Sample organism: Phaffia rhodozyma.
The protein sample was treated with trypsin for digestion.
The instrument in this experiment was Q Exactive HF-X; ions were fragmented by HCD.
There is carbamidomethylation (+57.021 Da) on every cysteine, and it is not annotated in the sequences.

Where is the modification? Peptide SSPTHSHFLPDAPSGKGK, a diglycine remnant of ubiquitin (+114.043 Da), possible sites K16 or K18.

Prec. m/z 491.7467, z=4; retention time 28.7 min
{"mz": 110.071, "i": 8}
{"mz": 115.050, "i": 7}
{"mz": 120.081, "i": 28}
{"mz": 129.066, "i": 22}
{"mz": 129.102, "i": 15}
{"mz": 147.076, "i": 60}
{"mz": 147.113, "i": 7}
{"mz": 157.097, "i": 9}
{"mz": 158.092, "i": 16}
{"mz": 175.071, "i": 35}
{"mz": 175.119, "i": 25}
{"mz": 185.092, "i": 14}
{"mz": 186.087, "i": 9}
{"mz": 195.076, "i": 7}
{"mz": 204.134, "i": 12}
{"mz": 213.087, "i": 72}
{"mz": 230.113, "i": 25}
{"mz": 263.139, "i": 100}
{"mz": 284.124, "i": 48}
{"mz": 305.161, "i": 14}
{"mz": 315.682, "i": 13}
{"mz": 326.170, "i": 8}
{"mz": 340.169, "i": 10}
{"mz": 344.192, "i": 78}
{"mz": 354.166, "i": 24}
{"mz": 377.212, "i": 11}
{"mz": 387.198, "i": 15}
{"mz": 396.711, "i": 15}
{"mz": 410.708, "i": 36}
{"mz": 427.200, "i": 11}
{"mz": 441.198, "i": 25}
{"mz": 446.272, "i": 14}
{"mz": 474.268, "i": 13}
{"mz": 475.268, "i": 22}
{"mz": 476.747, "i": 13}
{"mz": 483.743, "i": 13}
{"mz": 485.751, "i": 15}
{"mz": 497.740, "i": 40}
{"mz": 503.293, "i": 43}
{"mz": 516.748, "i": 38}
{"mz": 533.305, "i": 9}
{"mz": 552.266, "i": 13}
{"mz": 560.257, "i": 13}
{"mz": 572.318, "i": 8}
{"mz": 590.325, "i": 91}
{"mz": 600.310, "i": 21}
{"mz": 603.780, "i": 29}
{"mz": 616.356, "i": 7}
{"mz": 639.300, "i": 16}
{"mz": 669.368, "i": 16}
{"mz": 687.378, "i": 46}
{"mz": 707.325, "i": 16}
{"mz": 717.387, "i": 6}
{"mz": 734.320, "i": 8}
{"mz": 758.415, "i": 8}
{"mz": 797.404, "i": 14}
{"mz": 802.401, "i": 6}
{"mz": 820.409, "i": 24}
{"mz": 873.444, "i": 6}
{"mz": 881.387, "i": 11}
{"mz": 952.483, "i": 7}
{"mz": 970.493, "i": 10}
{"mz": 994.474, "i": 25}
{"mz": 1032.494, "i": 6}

K16 is the modified position, so the peptide reads SSPTHSHFLPDAPSGK[GG]GK. y1 at 147.113 and y2 at 204.134: consistent with K16, not with K18.

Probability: 0.99
Peak identities:
mz,ion
147.113,y1
204.134,y2
446.272,y3
503.293,y4
590.325,y5
687.378,y6
344.192,y6++
758.415,y7
873.444,y8
970.493,y9
485.751,y9++
175.071,b2
734.320,b7
881.387,b8
441.198,b8++
994.474,b9
497.740,b9++
603.780,b11++
639.300,b12++
129.102,y1-H2O
572.318,y5-H2O
669.368,y6-H2O
952.483,y9-H2O
476.747,y9-H2O++
147.076,a2
157.097,SP-CO internal
185.092,SP internal
213.087,PD internal
284.124,PDA internal
326.170,LPD internal
387.198,SGK[GG] internal
560.257,PTHSH internal
707.325,PTHSHF internal
110.071,imm(H)
120.081,imm(F)